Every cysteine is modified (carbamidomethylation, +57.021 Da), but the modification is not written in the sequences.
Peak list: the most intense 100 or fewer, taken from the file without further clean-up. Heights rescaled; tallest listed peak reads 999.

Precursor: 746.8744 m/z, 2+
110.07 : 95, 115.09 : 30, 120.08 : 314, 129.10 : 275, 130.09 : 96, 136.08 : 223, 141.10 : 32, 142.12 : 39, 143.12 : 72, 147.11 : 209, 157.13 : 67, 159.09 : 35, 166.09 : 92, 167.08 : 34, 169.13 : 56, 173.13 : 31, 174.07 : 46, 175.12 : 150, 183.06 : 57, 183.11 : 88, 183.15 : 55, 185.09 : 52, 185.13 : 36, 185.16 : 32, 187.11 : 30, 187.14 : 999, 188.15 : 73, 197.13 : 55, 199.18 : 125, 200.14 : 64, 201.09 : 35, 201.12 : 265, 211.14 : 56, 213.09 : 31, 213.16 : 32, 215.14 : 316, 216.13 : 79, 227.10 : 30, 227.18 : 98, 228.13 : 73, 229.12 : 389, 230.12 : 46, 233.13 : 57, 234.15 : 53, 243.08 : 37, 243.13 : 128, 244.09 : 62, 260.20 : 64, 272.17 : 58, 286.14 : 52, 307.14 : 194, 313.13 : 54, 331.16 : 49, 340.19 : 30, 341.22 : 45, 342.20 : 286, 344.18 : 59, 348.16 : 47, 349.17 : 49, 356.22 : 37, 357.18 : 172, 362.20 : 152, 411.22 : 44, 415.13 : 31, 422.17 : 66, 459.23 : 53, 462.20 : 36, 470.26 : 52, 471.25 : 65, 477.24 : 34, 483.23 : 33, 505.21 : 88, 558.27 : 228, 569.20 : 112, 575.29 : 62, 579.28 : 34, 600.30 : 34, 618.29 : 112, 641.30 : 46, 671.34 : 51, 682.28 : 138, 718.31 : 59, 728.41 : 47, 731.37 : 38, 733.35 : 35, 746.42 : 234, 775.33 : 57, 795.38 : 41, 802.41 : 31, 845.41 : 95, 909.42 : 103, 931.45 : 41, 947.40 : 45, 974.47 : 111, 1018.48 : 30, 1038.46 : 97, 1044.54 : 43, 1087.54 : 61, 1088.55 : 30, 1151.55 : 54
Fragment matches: 147.11: y1, 307.14: y2, 422.17: y3, 569.20: y4, 795.38: y6, 909.42: y7, 1038.46: y8, 1151.55: y9, 229.12: b2, 342.20: b3, 129.10: y1-H2O, 130.09: y1-NH3, 505.21: y4-CH4SO, 618.29: y5-CH4SO, 731.37: y6-CH4SO, 845.41: y7-CH4SO, 974.47: y8-CH4SO, 201.12: a2, 341.22: NIL internal, 356.22: ILE internal, 357.18: LEN internal, 470.26: ILEN internal, 471.25: DILE internal, 230.12: b2 iso1
Putative peptide: IDILENILM[Oxidation]DCK 99%
Formula: C63H109N15O22S2
Share of listed intensity explained: 33%
Backbone bonds with an ion: 9 of 11
Precursor neutral mass: 1491.734 Da
Order taken from the database: I1-D2

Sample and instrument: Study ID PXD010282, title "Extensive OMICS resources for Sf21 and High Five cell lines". Species in the dataset: Spodoptera frugiperda and Trichoplusia ni. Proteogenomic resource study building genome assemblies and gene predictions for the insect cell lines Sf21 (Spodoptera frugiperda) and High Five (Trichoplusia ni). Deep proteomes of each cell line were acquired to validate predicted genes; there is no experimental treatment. Sample conditions: strain: Sf21; material: cells; extract: tryptic peptides, high pH reversed-phase prefractionated; method: MaxQuant Andromeda peak list, HCD FTMS. Proteolysis: trypsin. The software merged each recognised isotope cluster into one peak at charge 1.